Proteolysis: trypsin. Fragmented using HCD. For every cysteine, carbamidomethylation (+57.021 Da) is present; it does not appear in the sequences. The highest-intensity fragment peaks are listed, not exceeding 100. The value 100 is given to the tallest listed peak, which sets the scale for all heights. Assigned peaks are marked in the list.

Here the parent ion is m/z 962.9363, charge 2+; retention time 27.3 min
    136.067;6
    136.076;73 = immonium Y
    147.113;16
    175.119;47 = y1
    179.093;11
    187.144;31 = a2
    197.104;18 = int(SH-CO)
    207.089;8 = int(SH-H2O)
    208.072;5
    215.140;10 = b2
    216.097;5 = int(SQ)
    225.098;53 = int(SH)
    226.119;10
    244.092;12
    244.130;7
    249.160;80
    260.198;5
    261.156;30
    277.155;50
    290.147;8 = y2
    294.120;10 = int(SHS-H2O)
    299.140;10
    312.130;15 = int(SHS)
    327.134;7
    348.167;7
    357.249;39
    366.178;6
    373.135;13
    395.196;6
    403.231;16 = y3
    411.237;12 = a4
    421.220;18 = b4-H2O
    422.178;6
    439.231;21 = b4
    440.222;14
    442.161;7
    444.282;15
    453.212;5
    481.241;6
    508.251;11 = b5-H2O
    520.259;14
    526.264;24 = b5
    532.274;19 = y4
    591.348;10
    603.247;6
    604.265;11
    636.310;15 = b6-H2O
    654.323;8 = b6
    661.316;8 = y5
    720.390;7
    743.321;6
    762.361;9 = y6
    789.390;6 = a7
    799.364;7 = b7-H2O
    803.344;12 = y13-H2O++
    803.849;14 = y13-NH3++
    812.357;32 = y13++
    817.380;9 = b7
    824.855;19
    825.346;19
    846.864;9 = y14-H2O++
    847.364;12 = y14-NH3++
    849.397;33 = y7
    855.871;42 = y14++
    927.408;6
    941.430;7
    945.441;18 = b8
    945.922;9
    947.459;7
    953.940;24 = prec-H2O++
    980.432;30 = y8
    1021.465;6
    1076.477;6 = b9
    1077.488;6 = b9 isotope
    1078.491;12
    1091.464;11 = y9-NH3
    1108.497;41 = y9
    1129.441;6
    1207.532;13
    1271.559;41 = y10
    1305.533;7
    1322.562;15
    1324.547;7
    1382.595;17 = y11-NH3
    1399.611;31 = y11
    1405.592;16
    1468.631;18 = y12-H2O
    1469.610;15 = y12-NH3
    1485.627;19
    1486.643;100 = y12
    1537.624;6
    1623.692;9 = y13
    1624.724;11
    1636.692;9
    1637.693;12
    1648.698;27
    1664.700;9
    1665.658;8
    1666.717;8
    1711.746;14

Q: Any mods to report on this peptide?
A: No, nothing to report.

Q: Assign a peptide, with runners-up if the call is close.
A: TISHSQYQMSTEEIDR, probable

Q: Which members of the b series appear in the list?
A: b2, b4, b5, b6, b7, b8 and b9.

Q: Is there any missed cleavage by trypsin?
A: Zero missed sites.